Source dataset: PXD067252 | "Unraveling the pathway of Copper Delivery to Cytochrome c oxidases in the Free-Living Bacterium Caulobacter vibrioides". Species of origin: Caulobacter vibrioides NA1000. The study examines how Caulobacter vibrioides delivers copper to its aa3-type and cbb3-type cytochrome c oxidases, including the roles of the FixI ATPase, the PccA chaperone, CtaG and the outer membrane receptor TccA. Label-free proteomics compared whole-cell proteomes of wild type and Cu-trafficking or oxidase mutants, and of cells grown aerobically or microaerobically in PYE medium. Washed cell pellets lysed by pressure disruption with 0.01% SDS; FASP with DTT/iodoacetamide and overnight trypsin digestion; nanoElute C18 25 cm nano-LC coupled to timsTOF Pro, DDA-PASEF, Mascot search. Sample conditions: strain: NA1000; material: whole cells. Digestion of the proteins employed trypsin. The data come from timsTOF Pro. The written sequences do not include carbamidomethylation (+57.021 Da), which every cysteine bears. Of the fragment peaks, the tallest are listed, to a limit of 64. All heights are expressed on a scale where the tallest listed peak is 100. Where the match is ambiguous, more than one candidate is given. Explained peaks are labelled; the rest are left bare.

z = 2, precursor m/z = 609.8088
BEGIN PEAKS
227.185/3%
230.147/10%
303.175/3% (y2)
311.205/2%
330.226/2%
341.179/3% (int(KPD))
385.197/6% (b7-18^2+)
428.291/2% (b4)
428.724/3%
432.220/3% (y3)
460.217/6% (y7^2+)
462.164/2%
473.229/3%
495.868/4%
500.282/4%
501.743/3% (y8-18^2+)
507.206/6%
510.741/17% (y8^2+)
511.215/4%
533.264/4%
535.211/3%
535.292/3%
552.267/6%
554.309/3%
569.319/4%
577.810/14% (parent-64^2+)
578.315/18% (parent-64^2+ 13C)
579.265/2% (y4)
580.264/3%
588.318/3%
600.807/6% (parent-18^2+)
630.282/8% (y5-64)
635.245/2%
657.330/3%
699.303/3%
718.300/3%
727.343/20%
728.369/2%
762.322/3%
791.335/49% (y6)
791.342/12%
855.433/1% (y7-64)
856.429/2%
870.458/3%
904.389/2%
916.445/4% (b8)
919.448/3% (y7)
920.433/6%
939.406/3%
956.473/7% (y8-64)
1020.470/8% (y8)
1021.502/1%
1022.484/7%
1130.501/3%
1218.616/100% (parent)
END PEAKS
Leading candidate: VVTKPDM(+15.99)EQR
How sure: confident, 99%
Chemical formula: C50H87N15O18S
Calculated monoisotopic mass: 1217.6074 Da
Mass error: -3.6 ppm
Explained intensity: 64%
Backbone bonds with an ion: 6 of 9
From protein: UvrABC system protein A (uvrA, A0A0H3CB72)
Precursor neutral mass: 1217.603 Da